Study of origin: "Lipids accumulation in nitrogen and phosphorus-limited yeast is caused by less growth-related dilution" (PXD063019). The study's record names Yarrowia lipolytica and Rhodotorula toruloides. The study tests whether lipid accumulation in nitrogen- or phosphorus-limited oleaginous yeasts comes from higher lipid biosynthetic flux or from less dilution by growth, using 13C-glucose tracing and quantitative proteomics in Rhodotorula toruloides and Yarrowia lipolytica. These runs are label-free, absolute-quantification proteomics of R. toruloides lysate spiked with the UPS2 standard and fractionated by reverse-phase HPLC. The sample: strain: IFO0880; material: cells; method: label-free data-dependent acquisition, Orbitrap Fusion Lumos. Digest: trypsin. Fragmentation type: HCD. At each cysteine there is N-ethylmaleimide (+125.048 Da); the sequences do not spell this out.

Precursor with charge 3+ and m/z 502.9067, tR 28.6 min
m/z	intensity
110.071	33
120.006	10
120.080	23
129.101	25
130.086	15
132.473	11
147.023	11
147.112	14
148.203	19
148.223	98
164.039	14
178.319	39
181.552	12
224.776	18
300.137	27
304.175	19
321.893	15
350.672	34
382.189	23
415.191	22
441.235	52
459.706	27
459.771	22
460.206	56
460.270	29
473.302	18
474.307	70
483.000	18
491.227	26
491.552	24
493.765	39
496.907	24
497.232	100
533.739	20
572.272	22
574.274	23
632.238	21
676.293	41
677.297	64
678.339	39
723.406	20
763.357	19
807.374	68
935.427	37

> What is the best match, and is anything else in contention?
FRHMQECFRK (very high, 99%)

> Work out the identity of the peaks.
m/z 497.23: prec-NH3+++
m/z 807.37: y5
m/z 441.24: b3
m/z 678.34: y4
m/z 935.43: y6
m/z 350.67: b5++
m/z 110.07: immonium H
m/z 459.71: y6-NH3++
m/z 129.10: y1-H2O
m/z 496.91: prec-H2O+++
m/z 120.08: immonium F
m/z 572.27: b4
m/z 415.19: b6++
m/z 533.74: y7++
m/z 304.18: b2
m/z 130.09: y1-NH3
m/z 147.11: y1

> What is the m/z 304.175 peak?
The signal at m/z 304.175 corresponds to b2, namely the first 2 residues (FR), charge 1+.

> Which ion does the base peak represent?
m/z 497.232 represents prec-NH3+++, namely the whole peptide after loss of ammonia.